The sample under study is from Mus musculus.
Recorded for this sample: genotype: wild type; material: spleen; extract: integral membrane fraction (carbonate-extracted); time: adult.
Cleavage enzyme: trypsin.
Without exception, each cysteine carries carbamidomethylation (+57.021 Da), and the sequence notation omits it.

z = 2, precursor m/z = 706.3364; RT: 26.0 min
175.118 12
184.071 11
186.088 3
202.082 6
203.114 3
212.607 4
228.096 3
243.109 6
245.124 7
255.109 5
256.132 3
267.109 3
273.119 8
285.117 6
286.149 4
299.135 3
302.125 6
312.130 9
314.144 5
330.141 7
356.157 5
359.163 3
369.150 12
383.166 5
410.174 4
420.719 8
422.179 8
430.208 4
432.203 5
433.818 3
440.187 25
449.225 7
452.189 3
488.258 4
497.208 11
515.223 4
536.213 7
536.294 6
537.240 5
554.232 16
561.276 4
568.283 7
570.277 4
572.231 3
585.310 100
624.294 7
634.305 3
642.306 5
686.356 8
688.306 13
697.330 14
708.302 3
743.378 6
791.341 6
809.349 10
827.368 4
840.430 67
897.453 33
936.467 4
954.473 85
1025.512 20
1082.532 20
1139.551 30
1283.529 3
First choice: GSGAGGAGGPGTPGGAQR - very high
Monoisotopic mass: 1410.6600 Da | Error: -1.2 ppm | Explained intensity: 82% | Measured neutral mass: 1410.658 Da | Stretches of unproven order: G1-S2, G14-Q17
What each peak is:
175.12: y1
184.07: b3-H2O
186.09: internal GAG
202.08: b3
243.11: internal GAGG
245.12: a4
255.11: b4-H2O
273.12: b4
286.15: y2-NH3
312.13: b5-H2O
314.14: internal GGAQ
330.14: b5
369.15: b6-H2O
420.72: y9++
440.19: b7-H2O
449.23: y10++
488.26: y5
497.21: b8-H2O
515.22: b8
554.23: b9-H2O
561.28: y14-H2O++
568.28: y6-NH3
570.28: y14++
585.31: y6
634.31: y16++
686.36: y7
697.33: precursor-H2O++
708.30: b11-H2O
743.38: y8
809.35: b12-H2O
827.37: b12
840.43: y9
897.45: y10
936.47: y11-H2O
954.47: y11
1025.51: y12
1082.53: y13
1139.55: y14